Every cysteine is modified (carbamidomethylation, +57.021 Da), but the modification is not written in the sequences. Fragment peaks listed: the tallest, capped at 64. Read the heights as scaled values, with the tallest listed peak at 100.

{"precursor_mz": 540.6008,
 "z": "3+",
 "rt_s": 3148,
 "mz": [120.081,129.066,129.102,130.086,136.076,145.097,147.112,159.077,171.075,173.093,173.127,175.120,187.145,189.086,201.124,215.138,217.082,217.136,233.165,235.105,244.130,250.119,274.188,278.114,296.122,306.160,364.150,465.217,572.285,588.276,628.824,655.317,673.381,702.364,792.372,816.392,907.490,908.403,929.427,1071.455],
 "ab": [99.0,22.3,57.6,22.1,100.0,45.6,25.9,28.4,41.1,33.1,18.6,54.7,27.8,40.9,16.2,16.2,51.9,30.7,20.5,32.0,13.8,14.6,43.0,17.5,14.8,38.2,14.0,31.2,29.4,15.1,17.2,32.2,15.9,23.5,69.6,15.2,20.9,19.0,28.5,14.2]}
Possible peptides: {"TDFLTLHHDHEVR": 0.99}
PTMs: none
Formula: C71H106N22O22
Error: -2.9 ppm
Cleavages seen: 8 of 12
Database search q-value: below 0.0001
Protein's organism: Rattus norvegicus
Order not shown by the fragments: T1-D2, T5-L6, D9-E11
Ion assignments:
- 120.081: imm. F
- 792.372: y6
- 175.120: y1
- 217.082: b2
- 274.188: y2
- 189.086: a2
- 655.317: y5
- 465.217: y7++
- 572.285: y9++
- 929.427: y7
- 187.145: int(LT-CO)
- 702.364: y11++
- 628.824: y10++
- 215.138: int(LT)
- 364.150: b3

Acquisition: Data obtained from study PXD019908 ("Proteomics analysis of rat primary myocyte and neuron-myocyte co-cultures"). The analysed material came from Rattus norvegicus. The peptides result from digestion with trypsin. Acquisition was done on Q Exactive.